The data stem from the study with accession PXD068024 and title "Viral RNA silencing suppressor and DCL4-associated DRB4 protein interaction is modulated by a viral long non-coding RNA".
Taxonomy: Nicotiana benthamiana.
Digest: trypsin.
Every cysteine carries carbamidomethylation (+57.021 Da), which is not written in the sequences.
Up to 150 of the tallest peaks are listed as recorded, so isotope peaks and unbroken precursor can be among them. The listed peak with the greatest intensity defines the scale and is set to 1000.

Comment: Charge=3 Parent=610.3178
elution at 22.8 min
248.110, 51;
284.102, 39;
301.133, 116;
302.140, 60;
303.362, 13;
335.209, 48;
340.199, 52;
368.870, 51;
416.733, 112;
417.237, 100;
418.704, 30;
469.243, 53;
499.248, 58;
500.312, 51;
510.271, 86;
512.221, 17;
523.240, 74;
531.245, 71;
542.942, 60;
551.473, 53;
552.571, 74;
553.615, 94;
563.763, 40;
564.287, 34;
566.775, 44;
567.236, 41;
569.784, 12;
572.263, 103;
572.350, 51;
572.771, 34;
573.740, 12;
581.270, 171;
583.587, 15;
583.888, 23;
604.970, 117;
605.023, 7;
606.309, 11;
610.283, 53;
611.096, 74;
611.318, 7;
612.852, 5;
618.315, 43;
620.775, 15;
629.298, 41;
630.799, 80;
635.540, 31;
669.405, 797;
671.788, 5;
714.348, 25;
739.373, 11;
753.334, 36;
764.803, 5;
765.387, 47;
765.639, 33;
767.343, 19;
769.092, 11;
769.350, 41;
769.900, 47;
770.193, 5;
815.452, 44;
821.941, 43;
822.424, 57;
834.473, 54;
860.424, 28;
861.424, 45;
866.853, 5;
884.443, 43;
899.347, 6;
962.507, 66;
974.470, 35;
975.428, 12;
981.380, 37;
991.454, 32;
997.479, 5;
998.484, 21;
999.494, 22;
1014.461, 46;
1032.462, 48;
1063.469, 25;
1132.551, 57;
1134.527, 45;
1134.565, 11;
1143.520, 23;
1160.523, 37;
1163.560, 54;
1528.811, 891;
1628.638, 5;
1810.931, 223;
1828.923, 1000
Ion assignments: 572.350 (y5+) | 669.405 (y6+) | 335.209 (y6++) | 416.733 (y7++) | 1528.811 (y13+) | 821.941 (y14++) | 301.133 (b2+) | 512.221 (b4+) | 769.350 (b6+) | 997.479 (b8+) | 499.248 (b8++) | 1160.523 (b9+) | 629.298 (b10++) | 815.452 (y7-NH3+) | 284.102 (b2-NH3+) | 1143.520 (b9-NH3+) | 572.263 (b9-NH3++) | 620.775 (b10-NH3++) | 1828.923 (p+) | 340.199 (int(PNK)) | 469.243 (int(PNKE)) | 417.237 (y7++ isotope)
Proposed sequence: WNPNKEVEYPGQVLR (near certain, 99%)
PTMs: none
Error: +2.6 ppm
Share of listed intensity explained: 56%
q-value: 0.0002
Order not fixed by the main ion series: P3-N4, K5-E6, V7-E8, G11-R15